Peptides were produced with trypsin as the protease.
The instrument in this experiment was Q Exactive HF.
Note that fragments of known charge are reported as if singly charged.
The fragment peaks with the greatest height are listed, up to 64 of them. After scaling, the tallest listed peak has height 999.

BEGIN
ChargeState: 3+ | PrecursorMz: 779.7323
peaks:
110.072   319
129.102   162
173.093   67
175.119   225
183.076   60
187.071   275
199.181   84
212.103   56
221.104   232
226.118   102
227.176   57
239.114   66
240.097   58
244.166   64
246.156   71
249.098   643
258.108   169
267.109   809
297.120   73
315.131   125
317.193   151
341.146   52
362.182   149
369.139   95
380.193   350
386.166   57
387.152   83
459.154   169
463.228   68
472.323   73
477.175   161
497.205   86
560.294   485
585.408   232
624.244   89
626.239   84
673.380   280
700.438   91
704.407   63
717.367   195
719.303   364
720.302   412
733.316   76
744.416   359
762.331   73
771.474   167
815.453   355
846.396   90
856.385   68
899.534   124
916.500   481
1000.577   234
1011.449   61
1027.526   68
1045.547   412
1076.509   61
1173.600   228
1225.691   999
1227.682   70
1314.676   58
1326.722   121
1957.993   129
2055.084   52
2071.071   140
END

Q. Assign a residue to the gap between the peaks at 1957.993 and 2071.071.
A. The difference is 113.078, which corresponds to leucine or isoleucine (L/I), residue mass 113.084.

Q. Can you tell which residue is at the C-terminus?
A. Arginine, i.e. R.

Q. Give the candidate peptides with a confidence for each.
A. EHLTETYHTPQTQADIALLR (secure, 99%)

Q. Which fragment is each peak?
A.
* 110.072 = immonium H
* 175.119 = y1
* 187.071 = internal-AD
* 199.181 = internal-LL-CO
* 226.118 = internal-PQ
* 227.176 = internal-LL
* 239.114 = a2
* 249.098 = b2-H2O
* 267.109 = b2
* 315.131 = internal-QAD
* 362.182 = b3-H2O
* 380.193 = b3
* 463.228 = b4-H2O
* 472.323 = y4
* 585.408 = y5
* 700.438 = y6
* 771.474 = y7
* 856.385 = b7-H2O
* 899.534 = y8
* 1000.577 = y9
* 1011.449 = b8
* 1027.526 = y18-NH3(2+)
* 1225.691 = y11
* 1326.722 = y12
* 1957.993 = y17
* 2071.071 = y18

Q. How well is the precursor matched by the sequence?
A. The mass error is -0.4 ppm, as the calculated m/z is 779.7326.

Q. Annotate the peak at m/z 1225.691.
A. m/z 1225.691 represents y11, namely the last 11 residues (PQTQADIALLR), charge 1+.